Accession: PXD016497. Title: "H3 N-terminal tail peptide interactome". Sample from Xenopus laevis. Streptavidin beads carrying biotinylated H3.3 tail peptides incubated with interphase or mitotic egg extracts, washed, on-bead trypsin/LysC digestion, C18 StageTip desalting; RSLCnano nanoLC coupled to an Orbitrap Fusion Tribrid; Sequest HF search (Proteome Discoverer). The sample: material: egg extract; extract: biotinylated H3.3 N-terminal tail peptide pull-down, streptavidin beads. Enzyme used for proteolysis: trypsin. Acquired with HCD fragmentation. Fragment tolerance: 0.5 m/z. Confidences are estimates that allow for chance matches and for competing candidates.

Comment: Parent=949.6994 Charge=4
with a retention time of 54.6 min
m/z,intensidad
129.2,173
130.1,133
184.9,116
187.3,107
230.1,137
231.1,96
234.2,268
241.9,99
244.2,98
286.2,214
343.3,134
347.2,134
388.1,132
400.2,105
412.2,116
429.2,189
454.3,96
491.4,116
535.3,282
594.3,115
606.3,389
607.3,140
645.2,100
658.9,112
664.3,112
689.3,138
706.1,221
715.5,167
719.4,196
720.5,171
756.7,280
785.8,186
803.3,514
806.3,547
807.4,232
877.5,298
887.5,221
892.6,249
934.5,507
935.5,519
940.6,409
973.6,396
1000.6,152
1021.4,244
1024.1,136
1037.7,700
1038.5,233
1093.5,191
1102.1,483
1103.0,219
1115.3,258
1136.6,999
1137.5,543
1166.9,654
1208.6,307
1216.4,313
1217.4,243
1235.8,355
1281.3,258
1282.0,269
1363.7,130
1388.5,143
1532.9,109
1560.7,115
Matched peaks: y2 +SK 234.2, y3 +L 347.2, y5 +ST 535.3, y6 +A 606.3, y7 +L 719.4, y8 +S 806.3, y9 +A 877.5, y10 +G 934.5, y11 +S 1021.4, y12 +D 1136.6, y13 +V 1235.8, y14 +Q 1363.7, b3 +VGE 286.2, b9 887.5, b10 +I 1000.6, b14(2+) 715.5, b20(2+) 1037.7, b21(2+) +E 1102.1, b22(2+) +E 1166.9, b24(2+) +TQ 1281.3, b26(2+) +VD 1388.5, a2 or y1-18 129.2, y6+i 607.3, y8+i 807.4, y12+i 1137.5
Likeliest peptide: VGEVESSKAIDDKAAADEEEEETQVDSGASLASTLSK
Probability correct: 0.99
Calculated monoisotopic mass: 3794.7705 Da; Share of listed intensity explained: 53%; Backbone bonds with an ion: 19 of 36; Taxon: Xenopus laevis; Precursor neutral mass: 3794.768 Da; Order not shown by the fragments: V1-E3, V4-A9, D11-A14, A15-E20, S33-T34, S36-K37